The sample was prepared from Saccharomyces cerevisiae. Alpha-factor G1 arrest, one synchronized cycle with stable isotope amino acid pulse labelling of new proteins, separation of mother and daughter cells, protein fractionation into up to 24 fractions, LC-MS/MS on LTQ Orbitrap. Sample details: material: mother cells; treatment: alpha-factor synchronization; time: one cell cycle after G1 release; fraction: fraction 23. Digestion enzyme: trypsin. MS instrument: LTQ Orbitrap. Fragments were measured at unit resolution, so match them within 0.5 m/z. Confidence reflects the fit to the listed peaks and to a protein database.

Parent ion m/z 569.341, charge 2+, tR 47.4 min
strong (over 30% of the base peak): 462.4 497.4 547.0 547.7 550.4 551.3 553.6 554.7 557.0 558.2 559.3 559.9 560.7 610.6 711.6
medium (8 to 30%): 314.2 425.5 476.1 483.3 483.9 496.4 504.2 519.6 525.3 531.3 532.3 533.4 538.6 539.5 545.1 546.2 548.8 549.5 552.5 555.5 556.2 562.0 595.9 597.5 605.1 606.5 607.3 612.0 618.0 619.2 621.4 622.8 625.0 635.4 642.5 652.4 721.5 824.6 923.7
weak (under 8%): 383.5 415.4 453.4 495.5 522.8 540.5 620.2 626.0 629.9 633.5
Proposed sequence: TIVITGGIHAR
Assignment confidence: 99%
Mods: none; Elemental formula: C50H88N16O14; Share of listed intensity explained: 26%; Residues whose order the peaks leave open: T1-I2, H9-R11
Labelled peaks: b3+ at 314.2; y3+ at 383.5; y9-H2O++ at 453.4; y9++ at 462.4; y4+ at 496.4; y5+ at 553.6; parent-H2O++ at 560.7; y6+ at 610.6; b7+ at 642.5; y7+ at 711.6; y8+ at 824.6; y9+ at 923.7